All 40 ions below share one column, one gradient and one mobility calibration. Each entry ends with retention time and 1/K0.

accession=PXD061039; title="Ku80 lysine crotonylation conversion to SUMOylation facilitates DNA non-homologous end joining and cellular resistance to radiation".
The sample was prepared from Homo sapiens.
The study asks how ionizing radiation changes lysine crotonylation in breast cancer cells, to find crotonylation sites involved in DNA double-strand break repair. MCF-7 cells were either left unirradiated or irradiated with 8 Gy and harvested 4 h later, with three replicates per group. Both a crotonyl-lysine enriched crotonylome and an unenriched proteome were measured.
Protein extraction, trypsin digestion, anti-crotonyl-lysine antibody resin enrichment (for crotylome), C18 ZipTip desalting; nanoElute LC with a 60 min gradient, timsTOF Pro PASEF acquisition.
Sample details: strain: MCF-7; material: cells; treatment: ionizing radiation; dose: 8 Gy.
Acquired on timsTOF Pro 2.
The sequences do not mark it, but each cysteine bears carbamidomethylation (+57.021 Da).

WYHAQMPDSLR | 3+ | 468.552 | 26.8 min | 0.810
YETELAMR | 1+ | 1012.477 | 16.6 min | 1.145
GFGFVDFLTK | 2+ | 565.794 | 72.6 min | 0.866
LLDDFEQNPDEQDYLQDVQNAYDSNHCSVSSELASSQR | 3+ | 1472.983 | 66.8 min | 1.164
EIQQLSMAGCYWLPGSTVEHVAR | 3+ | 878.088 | 60.8 min | 0.998
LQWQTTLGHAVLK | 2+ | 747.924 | 39.3 min | 1.054
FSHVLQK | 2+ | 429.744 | 3.8 min | 0.794
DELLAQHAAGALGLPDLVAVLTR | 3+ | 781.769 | 85.4 min | 0.949
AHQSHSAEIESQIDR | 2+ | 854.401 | 6.2 min | 1.094
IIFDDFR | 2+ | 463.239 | 44.1 min | 0.826
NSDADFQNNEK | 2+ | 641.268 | 3.2 min | 0.939
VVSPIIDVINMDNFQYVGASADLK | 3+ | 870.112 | 83.0 min | 0.952
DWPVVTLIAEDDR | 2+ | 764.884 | 76.2 min | 1.049
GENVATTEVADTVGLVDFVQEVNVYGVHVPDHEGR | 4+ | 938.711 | 80.7 min | 1.095
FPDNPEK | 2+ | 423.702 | 7.3 min | 0.766
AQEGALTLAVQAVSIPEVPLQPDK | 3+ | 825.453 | 79.2 min | 0.970
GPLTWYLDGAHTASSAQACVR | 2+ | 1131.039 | 46.7 min | 1.291
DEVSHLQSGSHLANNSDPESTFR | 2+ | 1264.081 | 23.7 min | 1.285
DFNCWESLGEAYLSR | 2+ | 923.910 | 73.7 min | 1.123
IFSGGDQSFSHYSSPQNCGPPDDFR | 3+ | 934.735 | 38.0 min | 0.967
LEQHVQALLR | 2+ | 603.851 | 20.1 min | 0.956
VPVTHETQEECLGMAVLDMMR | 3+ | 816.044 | 69.6 min | 0.948
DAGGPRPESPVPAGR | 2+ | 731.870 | 9.3 min | 0.993
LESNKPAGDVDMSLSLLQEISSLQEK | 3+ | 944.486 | 78.5 min | 1.045
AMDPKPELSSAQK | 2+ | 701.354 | 8.4 min | 0.988
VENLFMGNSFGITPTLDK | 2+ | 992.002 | 71.2 min | 1.191
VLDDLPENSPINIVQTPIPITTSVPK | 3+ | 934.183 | 79.1 min | 1.018
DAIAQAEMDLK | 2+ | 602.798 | 36.8 min | 0.936
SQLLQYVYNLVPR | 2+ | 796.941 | 79.2 min | 1.091
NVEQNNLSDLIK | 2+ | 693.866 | 36.6 min | 1.002
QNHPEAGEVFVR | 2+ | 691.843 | 11.1 min | 0.970
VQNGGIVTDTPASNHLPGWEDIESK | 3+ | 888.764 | 47.8 min | 0.993
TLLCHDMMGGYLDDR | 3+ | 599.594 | 41.9 min | 0.832
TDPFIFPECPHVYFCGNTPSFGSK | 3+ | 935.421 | 68.8 min | 1.008
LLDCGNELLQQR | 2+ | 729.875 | 34.9 min | 1.004
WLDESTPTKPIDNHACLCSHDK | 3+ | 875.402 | 21.5 min | 1.006
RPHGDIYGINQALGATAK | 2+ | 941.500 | 23.2 min | 1.154
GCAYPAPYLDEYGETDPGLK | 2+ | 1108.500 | 50.4 min | 1.229
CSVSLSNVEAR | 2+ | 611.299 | 18.0 min | 0.936
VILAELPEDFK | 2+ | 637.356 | 56.0 min | 0.968